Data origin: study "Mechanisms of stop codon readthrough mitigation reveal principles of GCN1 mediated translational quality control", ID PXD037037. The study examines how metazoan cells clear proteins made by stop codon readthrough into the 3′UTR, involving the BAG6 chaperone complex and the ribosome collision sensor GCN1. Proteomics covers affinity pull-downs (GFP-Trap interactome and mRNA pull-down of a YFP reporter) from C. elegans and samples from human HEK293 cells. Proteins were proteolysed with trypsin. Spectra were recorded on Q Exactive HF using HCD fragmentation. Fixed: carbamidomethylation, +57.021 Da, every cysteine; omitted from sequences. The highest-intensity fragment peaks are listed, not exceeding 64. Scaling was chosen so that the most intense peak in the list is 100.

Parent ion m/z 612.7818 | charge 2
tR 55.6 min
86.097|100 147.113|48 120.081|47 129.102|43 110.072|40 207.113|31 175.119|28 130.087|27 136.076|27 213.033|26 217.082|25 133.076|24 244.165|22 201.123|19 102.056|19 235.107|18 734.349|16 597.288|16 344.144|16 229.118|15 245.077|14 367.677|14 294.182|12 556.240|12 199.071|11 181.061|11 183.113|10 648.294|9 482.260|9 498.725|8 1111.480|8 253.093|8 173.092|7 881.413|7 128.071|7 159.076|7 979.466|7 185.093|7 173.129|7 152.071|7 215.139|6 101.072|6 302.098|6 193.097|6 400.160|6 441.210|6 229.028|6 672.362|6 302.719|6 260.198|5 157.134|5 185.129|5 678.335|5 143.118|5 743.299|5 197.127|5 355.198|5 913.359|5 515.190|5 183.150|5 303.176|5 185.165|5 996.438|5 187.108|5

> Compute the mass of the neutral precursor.
The value is 1223.549 Da, the product of (m/z − 1.00728) and 2.

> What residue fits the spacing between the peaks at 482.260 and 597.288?
Between the peaks lies a gap of 115.028, matching aspartate (D), for which the residue mass is 115.027.

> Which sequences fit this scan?
- LDDFHDSTFK [99%]

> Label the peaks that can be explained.
86.097 -> L/I immonium; 110.072 -> H immonium; 120.081 -> F immonium; 129.102 -> y1-H2O; 130.087 -> y1-NH3; 147.113 -> y1; 201.123 -> a2; 229.118 -> b2; 253.093 -> internal HD; 294.182 -> y2; 344.144 -> b3; 367.677 -> y6 2+; 400.160 -> internal DFH; 441.210 -> y7 2+; 482.260 -> y4; 498.725 -> y8 2+; 515.190 -> internal DDFH; 556.240 -> y9 2+; 597.288 -> y5; 734.349 -> y6; 743.299 -> b6; 881.413 -> y7; 913.359 -> b8-H2O; 996.438 -> y8; 1111.480 -> y9

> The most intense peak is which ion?
Assignment for m/z 86.097: L/I immonium, i.e. the immonium ion of leucine or isoleucine.